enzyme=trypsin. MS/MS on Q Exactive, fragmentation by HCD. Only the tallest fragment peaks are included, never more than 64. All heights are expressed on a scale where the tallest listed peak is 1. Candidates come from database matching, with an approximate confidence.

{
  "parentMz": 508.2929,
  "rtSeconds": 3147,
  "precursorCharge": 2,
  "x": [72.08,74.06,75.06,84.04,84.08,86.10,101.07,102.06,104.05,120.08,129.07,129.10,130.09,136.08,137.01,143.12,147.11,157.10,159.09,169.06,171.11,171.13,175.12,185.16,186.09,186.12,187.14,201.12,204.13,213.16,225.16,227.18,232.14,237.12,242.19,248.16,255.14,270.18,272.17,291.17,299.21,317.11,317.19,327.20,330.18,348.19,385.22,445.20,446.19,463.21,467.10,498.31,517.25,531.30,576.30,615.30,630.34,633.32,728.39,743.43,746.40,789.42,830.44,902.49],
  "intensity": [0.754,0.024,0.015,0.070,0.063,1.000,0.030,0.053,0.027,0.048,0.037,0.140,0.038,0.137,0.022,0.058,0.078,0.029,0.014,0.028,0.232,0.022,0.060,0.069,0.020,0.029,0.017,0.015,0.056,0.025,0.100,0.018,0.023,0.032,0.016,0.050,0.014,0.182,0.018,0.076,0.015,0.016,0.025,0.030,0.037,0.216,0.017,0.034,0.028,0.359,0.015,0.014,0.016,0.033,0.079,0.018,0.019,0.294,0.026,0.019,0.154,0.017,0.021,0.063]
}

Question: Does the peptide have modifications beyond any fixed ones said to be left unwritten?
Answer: Yes, this peptide has deamidation on N7.

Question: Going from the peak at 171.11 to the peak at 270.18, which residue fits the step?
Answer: Observed 99.07, residue mass 99.07, matched to valine (V).

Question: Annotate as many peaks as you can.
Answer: 72.08 [imm. V], 84.08 [imm. K-NH3], 86.10 [imm. L/I], 129.10 [y1-H2O], 130.09 [y1-NH3], 143.12 [a2], 147.11 [y1], 157.10 [int(GV)], 171.11 [b2], 185.16 [int(VL-CO)], 186.12 [y2-H2O], 204.13 [y2], 213.16 [int(VL)], 242.19 [a3], 270.18 [b3], 291.17 [y3], 317.11 [int(N[Deamidated]GSG)], 327.20 [int(GVLG)], 330.18 [y4-H2O], 348.19 [y4], 445.20 [y5-H2O], 446.19 [y5-NH3], 463.21 [y5], 576.30 [y6], 633.32 [y7], 728.39 [y8-H2O], 746.40 [y8], 902.49 [y10]

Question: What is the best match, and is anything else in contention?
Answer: IGVLGLN[Deamidated]GSGK
P(correct): 99%
Lower-ranked matches: -